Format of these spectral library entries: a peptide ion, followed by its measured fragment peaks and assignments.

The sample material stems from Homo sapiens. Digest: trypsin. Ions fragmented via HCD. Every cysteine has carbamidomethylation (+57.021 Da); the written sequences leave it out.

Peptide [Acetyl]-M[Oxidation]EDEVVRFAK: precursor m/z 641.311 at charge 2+
101.071 <9>
102.055 <11> (Imm-E)
115.086 <9>
120.081 <33> (Imm-F)
129.102 <29> (y1-18)
130.086 <22> (y1-17)
136.075 <12>
143.082 <13>
147.113 <41> (y1)
157.133 <7>
159.091 <8>
162.058 <9> (a1)
173.129 <10>
183.112 <8>
190.053 <100> (b1)
197.128 <9>
201.123 <19> (y2-17)
204.134 <9>
212.103 <9>
218.150 <11> (y2)
242.149 <6>
244.092 <8>
245.077 <4> (ED internal)
255.097 <11> (b2-64)
265.067 <7>
270.144 <13>
276.133 <9>
298.139 <7>
305.181 <7>
327.130 <8>
356.108 <7> (EDE-18 internal)
370.125 <7> (b3-64)
374.118 <11> (EDE internal)
391.161 <7>
424.752 <9> (y7^2)
482.265 <7> (y8^2)
490.266 <20>
499.167 <8> (b4-64)
521.323 <16> (y4)
537.781 <4> (y9-18^2)
546.789 <12> (y9^2)
547.290 <15> (y9^2 13C)
566.290 <8>
587.270 <8>
589.325 <9>
595.778 <24>
600.304 <11>
609.310 <97> (parent-64^2)
620.388 <24> (y5)
623.302 <8>
624.335 <33>
632.301 <9> (parent-18^2)
719.457 <24> (y6)
848.496 <25> (y7)
882.401 <21>
917.399 <7> (b7)
963.525 <29> (y8)
1053.506 <8>
1072.503 <8>
1074.541 <7>
1075.544 <9> (y9-17)
1092.570 <42> (y9)
1126.541 <8>
1190.538 <8>
Assignment confidence: confident, 99%